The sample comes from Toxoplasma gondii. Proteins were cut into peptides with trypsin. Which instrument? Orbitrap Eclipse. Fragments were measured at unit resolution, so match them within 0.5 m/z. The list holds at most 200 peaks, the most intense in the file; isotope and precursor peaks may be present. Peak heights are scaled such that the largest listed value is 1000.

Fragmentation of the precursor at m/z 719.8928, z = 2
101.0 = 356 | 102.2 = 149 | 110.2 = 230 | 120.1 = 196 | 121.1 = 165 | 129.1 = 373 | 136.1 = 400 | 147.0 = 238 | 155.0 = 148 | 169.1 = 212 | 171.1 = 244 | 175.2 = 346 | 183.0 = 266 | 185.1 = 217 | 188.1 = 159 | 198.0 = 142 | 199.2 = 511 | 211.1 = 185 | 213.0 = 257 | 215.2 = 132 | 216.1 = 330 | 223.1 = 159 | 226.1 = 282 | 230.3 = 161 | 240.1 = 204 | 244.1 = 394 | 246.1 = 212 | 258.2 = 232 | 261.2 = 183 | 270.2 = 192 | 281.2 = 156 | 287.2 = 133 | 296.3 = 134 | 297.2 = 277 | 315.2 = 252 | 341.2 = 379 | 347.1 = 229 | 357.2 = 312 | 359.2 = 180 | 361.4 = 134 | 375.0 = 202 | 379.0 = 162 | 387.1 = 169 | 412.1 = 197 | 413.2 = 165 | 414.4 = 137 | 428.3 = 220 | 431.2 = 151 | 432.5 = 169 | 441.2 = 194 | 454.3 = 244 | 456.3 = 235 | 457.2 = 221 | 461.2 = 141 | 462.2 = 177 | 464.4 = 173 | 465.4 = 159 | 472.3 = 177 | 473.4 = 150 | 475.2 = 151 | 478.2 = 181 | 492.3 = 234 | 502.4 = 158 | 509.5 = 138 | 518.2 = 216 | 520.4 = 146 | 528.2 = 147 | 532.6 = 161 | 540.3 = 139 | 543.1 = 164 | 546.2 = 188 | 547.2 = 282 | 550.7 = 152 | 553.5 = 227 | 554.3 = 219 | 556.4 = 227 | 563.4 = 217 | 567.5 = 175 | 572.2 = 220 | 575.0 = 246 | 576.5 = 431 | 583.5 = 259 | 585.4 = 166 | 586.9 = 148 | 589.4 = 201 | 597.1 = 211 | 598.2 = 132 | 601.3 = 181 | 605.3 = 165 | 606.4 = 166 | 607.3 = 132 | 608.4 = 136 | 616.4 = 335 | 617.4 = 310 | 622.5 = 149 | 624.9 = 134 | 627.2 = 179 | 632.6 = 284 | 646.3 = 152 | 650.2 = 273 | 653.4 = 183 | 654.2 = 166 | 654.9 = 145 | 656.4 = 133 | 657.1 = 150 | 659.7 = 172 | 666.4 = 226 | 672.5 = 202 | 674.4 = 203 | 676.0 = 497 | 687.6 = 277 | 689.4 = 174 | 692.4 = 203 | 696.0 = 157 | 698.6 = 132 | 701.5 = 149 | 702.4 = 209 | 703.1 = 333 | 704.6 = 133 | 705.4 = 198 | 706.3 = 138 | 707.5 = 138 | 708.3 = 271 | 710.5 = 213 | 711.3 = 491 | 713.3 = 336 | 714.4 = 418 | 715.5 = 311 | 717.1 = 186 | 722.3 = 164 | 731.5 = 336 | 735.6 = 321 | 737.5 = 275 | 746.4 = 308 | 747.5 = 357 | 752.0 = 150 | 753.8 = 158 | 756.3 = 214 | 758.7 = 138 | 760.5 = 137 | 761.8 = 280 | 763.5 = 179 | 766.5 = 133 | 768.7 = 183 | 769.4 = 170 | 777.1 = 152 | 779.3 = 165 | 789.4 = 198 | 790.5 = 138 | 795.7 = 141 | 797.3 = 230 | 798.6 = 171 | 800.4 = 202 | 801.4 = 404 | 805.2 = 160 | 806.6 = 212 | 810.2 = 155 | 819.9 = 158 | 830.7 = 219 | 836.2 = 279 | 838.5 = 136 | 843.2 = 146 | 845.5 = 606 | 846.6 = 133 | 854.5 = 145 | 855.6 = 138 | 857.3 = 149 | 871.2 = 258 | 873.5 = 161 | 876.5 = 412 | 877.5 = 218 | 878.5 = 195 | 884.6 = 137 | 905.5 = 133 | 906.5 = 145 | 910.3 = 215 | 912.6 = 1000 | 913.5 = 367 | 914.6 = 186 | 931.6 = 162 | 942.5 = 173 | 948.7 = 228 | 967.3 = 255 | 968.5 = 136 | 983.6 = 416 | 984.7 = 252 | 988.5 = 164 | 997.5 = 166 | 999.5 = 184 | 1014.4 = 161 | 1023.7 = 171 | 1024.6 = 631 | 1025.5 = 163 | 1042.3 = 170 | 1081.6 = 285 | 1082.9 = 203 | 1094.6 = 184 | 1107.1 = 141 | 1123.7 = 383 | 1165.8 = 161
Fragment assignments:
129.1 → y1-H2O+
211.1 → b2-H2O+
357.2 → b3+
359.2 → y3+
456.3 → b4+
711.3 → precursor-H2O++
714.4 → y6+
912.6 → y8+
913.5 → y8+ isotope
983.6 → y9+
984.7 → y9+ isotope
Match: VEQVAPTPEELVK (confidence 0.90)
Mods: none | Elemental formula: C64H107N15O22 | Theoretical neutral mass: 1437.7715 Da | Bond coverage: 5 of 12 | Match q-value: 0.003 | From protein: Formin FRM2 (FRM2, A0A125YM16) | Protein's organism: Toxoplasma gondii | Order not shown by the fragments: V1-Q3, P6-T7, P8-E10, L11-K13